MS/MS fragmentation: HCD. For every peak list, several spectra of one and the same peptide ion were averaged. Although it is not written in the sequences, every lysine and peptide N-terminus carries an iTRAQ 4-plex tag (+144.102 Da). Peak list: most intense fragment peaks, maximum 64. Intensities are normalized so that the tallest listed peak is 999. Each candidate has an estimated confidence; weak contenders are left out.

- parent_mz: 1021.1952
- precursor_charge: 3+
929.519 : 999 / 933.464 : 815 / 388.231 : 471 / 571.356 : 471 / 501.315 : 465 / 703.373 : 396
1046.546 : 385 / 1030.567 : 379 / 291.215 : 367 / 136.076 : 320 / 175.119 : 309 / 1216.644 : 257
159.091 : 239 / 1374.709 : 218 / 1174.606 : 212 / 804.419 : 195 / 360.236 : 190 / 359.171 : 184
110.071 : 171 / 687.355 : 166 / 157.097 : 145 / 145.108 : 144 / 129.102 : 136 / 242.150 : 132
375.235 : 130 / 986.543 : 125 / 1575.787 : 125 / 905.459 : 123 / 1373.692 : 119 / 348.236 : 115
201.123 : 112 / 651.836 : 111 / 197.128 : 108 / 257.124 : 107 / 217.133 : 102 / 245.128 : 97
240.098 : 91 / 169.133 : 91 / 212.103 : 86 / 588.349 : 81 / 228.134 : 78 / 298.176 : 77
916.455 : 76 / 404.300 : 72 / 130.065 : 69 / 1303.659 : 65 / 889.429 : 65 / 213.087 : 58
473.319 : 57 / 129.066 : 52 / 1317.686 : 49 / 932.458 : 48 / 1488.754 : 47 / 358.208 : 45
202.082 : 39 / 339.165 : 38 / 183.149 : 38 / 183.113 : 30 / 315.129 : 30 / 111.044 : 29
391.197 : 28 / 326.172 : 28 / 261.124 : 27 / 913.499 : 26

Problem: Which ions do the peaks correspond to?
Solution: 175.12 -> y(1) +R; 375.24 -> y(3) +TV; 571.36 -> y(5) +PV; 929.52 -> y(8) +PFN; 1030.57 -> y(9) +T; 1216.64 -> y(10) +W; 1317.69 -> y(11) +T; 1374.71 -> y(12) +G; 1488.75 -> y(13) +N; 1575.79 -> y(14) +S; 388.23 -> b(3) +SGV; 501.32 -> b(4) +I; 588.35 -> b(5) +S; 703.37 -> b(6) +D; 804.42 -> b(7) +T; 933.46 -> b(8) +E; 1046.55 -> b(9) +L; 1174.61 -> b(10) +Q; 1373.69 -> b(12) +QA; 358.21 -> y(3)-NH3; 360.24 -> a(3); 473.32 -> a(4); 905.46 -> a(8); 129.10 -> int. GV-CO; 157.10 -> int. GV; 169.13 -> int. PV-CO; 183.11 -> int. IS-H2O; 197.13 -> int. PV; 201.12 -> int. IS; 202.08 -> int. SN; 212.10 -> int. NP; 217.13 -> int. PF-CO; 242.15 -> int. LQ; 245.13 -> int. PF; 257.12 -> int. QQ; 298.18 -> int. PVT; 359.17 -> int. PFN; 159.09 -> immonium W; 145.11 -> tag ion

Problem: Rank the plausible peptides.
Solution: SGVISDTELQQALSNGTWTPFNPVTVR
Certainty: confident

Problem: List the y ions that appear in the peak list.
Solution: y1, y3, y5, y8, y9, y10, y11, y12, y13 and y14.

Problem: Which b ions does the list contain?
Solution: b3, b4, b5, b6, b7, b8, b9, b10 and b12.

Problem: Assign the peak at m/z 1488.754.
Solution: Assignment for m/z 1488.754: y(13), i.e. the last 13 residues (NGTWTPFNPVTVR), charge 1+.